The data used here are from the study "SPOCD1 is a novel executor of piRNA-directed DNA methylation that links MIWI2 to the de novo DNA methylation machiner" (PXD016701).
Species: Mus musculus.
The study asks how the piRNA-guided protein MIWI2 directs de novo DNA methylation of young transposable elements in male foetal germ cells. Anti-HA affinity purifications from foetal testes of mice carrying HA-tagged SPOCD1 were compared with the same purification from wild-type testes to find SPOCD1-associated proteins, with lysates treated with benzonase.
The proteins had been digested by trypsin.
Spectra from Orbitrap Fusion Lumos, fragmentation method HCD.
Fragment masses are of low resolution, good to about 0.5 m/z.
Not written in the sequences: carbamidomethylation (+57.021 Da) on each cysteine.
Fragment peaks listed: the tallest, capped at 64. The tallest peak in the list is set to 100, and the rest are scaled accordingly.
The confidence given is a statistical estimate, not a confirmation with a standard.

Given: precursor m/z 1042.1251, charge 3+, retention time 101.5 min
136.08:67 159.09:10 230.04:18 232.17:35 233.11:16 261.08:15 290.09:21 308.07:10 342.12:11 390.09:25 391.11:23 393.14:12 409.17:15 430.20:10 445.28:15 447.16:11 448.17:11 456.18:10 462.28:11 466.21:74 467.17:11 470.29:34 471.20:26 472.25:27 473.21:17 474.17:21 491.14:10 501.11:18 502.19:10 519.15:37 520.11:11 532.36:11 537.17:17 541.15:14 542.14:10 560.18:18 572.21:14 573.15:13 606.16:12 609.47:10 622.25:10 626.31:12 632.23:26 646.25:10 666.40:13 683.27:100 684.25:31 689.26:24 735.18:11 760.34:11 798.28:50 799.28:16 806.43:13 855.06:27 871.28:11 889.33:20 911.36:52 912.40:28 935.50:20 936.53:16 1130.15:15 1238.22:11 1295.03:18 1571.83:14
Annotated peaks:
- y2 +GR, 232.17
- y4 +PH, 466.21
- y5 +C, 626.31
- y6 +G, 683.27
- y6++, 342.12
- y7 +D, 798.28
- y8 +L, 911.36
- y8++, 456.18
- y17++, 935.50
- y20++ +PYE, 1130.15
- y22++ +SE, 1238.22
- y23++ +L, 1295.03
- b3 +GSY, 308.07
- b4 +T, 409.17
- b6 +GA, 537.17
- b3-H2O, 290.09
- b6-H2O, 519.15
- b7-H2O, 632.23
- a7, 622.25
- b5-H2O or y4-H2O, 448.17
- immonium Y, 136.08
- y4 13C, 467.17
- b6-H2O 13C, 520.11
- y6 13C, 684.25
- y7 13C, 799.28
- y8 13C, 912.40
Best match: GSYTGALSEPYEGLEAEECGILDGCPHGR 90%
Mods: only the fixed ones
Formula: C131H198N36O49S2
Theoretical neutral mass: 3123.3550 Da
Mass error: -0.5 ppm
Share of listed intensity explained: 54%
Bonds covered: 12 of 28
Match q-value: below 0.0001
Neutral mass: 3123.353 Da